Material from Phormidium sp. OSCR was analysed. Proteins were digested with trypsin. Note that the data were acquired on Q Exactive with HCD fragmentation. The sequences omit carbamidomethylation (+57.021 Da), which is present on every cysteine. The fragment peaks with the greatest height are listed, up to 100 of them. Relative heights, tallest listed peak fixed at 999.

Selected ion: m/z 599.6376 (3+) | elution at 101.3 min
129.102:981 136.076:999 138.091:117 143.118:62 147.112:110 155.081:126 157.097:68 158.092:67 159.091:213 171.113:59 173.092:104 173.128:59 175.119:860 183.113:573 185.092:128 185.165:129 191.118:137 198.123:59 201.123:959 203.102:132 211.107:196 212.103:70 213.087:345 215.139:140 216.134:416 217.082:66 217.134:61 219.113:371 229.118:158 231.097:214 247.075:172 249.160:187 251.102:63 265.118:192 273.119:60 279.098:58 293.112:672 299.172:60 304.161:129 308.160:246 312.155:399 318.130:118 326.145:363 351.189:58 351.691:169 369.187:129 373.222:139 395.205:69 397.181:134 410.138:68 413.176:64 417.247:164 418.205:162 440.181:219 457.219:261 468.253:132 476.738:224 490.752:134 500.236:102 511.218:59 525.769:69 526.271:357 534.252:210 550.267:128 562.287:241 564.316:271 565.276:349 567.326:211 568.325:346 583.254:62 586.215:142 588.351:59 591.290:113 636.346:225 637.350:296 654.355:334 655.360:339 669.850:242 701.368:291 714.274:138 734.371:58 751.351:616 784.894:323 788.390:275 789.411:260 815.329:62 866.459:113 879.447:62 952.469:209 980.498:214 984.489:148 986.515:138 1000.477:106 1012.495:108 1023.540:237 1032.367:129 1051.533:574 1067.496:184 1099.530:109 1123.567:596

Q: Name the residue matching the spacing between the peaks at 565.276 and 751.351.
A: That is a gap of 186.075, so it matches tryptophan (W) (residue mass 186.079).

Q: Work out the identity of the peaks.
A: 175.119 -> y1; 304.161 -> y2; 418.205 -> y3; 565.276 -> y4; 751.351 -> y5; 879.447 -> y6; 1123.567 -> y8; 562.287 -> y8²⁺; 669.850 -> y10²⁺; 734.371 -> y11²⁺; 784.894 -> y12²⁺; 229.118 -> b2; 158.092 -> y1-NH3; 211.107 -> b2-H2O; 312.155 -> b3-H2O; 201.123 -> a2; 318.130 -> TES internal; 373.222 -> KPF internal; 159.091 -> immonium W

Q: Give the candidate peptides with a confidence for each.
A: EVTESKPFKWFNER (confidence 99%)

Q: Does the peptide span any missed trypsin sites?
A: Yes, 1; the enzyme did not cut after K9.

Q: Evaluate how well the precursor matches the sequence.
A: Expected m/z 599.6371; deviation +0.9 ppm.